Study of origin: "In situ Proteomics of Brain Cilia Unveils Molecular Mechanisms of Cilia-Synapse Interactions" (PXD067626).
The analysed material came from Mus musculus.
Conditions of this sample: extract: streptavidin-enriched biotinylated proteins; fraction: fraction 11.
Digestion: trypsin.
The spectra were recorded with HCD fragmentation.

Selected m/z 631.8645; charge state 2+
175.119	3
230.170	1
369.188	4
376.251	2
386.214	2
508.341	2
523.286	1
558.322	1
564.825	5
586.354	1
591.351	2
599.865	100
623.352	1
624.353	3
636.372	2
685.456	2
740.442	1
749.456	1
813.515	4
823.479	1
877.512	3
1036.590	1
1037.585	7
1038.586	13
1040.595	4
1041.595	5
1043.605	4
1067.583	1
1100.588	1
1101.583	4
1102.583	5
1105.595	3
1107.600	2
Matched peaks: 175.12 y1; 369.19 y3-17; 376.25 b1; 386.21 y3; 523.29 b2; 599.87 parent-64(2+); 623.35 parent-17(2+); 636.37 b3; 685.46 b4-64; 740.44 y6; 749.46 b4; 813.52 b5-64; 823.48 y7-64; 877.51 b5
Interpretation: [+304.2071]-AM[+15.9949]LLQPNR
Reliability: probable, 85%
Modifications: a TMTpro tag on the N-terminus and oxidation on M2 | Elemental formula: C48[13C]7H96N14[15N]2O15S | Calculated mass: 1261.7137 Da | Error: +0.6 ppm | Intensity explained: 66% | Cleavages seen: 6 of 7 | Species: Mus musculus